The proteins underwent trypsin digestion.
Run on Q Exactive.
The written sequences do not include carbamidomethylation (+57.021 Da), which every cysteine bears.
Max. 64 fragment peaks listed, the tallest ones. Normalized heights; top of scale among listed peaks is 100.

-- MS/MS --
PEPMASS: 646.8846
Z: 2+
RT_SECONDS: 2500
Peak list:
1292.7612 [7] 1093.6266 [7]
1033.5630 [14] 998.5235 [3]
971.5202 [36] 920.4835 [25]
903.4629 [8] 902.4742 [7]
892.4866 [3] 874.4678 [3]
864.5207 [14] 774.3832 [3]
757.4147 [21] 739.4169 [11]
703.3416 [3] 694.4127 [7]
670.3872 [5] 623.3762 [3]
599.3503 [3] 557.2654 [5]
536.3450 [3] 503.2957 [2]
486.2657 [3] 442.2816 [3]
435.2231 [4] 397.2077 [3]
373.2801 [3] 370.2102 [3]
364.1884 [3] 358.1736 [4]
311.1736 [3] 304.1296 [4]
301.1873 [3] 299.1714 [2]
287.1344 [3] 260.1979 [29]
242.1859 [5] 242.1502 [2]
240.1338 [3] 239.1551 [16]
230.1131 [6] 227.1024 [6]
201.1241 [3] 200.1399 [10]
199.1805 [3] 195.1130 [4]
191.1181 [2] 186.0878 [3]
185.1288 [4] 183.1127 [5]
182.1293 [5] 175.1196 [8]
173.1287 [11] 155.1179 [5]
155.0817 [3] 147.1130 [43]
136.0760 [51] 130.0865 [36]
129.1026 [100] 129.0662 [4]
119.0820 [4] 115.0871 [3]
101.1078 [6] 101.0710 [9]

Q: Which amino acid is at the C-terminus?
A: Lysine, K.

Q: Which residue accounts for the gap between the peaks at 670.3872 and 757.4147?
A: They sit 87.0275 apart, and that matches serine (S) (residue mass 87.0320).

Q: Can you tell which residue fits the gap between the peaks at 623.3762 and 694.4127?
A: With a residue mass of 71.0371, alanine (A) matches the gap of 71.0365.

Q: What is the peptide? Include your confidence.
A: KATQGLASYIIK (prob. 99%)

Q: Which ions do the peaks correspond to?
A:
147.1130: y1
260.1979: y2
373.2801: y3
536.3450: y4
623.3762: y5
694.4127: y6
864.5207: y8
1093.6266: y10
200.1399: b2
301.1873: b3
486.2657: b5
599.3503: b6
670.3872: b7
757.4147: b8
920.4835: b9
1033.5630: b10
129.1026: y1-18
130.0865: y1-17
242.1859: y2-18
182.1293: b2-18
183.1127: b2-17
739.4169: b8-18
370.2102: b8-18^2
902.4742: b9-18
903.4629: b9-17
101.1078: a1
892.4866: a9
1292.7612: prec
185.1288: internal LA
186.0878: internal QG
230.1131: internal TQ
242.1502: internal GLA
287.1344: internal TQG
299.1714: internal QGL
358.1736: internal ATQG
364.1884: internal SYI
435.2231: internal LASY
101.0710: imm(Q)
136.0760: imm(Y)